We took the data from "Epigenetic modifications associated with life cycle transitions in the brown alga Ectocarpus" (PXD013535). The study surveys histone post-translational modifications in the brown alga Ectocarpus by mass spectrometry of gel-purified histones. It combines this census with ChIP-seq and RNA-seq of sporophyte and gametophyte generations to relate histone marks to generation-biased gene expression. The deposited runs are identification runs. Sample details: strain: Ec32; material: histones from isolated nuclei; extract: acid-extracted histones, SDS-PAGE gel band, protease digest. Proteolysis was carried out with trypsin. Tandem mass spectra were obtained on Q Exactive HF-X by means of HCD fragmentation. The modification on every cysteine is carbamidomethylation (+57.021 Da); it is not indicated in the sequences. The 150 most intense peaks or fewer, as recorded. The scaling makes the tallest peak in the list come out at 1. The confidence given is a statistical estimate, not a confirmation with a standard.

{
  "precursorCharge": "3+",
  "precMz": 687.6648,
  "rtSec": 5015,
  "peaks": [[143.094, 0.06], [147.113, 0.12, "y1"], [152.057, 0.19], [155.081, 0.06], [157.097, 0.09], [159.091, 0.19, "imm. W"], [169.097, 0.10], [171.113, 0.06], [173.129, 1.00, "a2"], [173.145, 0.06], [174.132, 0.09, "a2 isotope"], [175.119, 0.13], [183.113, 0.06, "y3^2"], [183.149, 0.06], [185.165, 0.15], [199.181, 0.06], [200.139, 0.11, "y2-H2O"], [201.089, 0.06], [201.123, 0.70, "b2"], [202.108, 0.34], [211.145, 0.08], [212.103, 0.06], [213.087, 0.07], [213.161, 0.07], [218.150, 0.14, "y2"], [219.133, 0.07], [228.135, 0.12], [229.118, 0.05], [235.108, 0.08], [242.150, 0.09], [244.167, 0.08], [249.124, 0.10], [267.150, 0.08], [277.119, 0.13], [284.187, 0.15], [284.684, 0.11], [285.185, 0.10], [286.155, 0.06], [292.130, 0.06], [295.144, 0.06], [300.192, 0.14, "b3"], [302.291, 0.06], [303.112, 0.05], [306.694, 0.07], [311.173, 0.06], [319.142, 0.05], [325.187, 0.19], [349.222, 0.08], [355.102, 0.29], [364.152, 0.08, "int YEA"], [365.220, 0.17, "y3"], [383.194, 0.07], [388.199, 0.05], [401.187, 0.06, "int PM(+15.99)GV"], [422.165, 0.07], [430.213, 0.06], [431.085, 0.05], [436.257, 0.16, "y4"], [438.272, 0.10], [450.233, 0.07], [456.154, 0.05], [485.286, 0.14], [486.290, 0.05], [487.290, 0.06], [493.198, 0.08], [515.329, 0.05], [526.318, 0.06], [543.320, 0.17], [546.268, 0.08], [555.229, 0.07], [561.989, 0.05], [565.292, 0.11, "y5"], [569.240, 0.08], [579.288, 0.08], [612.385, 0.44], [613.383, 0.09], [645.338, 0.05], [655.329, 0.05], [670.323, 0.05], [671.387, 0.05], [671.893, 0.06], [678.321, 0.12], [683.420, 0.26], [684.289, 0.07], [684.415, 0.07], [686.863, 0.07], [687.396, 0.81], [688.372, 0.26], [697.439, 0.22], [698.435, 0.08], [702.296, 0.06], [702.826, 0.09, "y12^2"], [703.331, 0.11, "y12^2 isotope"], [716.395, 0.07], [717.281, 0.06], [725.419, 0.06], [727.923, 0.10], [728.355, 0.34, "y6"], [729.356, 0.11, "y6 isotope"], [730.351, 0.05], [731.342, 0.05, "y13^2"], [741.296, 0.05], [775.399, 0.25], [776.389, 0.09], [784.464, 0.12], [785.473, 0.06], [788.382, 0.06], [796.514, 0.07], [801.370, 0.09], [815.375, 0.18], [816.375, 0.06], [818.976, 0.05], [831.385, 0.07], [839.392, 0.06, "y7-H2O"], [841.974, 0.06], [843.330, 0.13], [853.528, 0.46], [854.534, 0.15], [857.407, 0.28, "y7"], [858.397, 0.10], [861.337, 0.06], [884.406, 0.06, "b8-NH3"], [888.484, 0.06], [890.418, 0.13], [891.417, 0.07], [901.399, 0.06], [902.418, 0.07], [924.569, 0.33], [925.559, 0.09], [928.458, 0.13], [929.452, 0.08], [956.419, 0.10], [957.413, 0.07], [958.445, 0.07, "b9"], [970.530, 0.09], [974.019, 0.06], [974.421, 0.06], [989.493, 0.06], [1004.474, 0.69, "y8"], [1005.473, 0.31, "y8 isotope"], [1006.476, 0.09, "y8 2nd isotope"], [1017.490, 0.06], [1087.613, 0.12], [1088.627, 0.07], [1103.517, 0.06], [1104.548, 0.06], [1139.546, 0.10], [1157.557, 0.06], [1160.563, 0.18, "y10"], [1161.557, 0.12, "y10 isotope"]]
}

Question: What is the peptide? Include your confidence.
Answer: TVVWNGPM(+15.99)GVFEYEAFAK [confident, 99%]
Likely also present: CAAEEGVGSLYAGLAPNILR (3+, m/z 687.69): y1 175.119 | b3 303.112 | y4 515.329 | y5 612.385 | y6 683.420 | y8 853.528 | b9 861.337 | y9 924.569 | b10 974.421